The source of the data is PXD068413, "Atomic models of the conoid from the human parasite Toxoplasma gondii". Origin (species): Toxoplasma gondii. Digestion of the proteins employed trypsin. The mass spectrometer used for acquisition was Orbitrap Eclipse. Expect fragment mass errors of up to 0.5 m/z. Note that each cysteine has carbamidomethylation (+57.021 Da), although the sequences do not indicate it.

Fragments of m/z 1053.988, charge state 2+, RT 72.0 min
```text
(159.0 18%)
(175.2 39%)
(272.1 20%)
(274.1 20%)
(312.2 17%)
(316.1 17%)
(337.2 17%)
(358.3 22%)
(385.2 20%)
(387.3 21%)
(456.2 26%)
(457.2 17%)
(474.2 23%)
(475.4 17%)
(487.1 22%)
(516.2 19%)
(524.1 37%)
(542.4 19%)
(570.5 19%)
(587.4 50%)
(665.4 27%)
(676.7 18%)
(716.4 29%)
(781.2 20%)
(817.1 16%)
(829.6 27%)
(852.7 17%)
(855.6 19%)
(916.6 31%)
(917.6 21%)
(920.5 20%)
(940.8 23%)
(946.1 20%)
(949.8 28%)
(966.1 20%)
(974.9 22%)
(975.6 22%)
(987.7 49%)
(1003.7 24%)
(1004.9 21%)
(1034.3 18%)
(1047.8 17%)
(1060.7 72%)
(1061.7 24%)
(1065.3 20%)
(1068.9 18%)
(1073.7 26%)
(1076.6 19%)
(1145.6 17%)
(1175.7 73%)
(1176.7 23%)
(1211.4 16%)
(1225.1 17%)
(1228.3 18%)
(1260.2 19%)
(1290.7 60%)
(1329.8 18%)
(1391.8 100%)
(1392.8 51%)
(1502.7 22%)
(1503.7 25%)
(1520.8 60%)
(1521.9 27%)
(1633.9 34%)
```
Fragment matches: y1 +R at 175.2 | y3 +LV at 387.3 | y7 at 829.6 | y8 +S at 916.6 | y9 +S at 1003.7 | y10 +G at 1060.7 | y11 +D at 1175.7 | y12 +D at 1290.7 | y13 +T at 1391.8 | y14 +E at 1520.8 | y15 +L at 1633.9 | b5 at 474.2 | b7 +LE at 716.4 | y5-NH3 at 570.5 | b5-H2O at 456.2 | b15-H2O at 1502.7 | b6 or y5 at 587.4 | y8 isotope at 917.6 | y10 isotope at 1061.7 | y11 isotope at 1176.7 | y13 isotope at 1392.8 | y14 isotope at 1521.9
Candidate: ASEGELETDDGSSLEAELVR, 0.99
Mods: none
Molecular formula: C85H139N23O39
Monoisotopic mass: 2105.9601 Da
Matched intensity: 49%
Bonds covered: 11 of 19
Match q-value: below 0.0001
Protein match: ABC1 family protein (TGME49_259115, S8F159)
Species: Toxoplasma gondii
Measured neutral mass: 2105.961 Da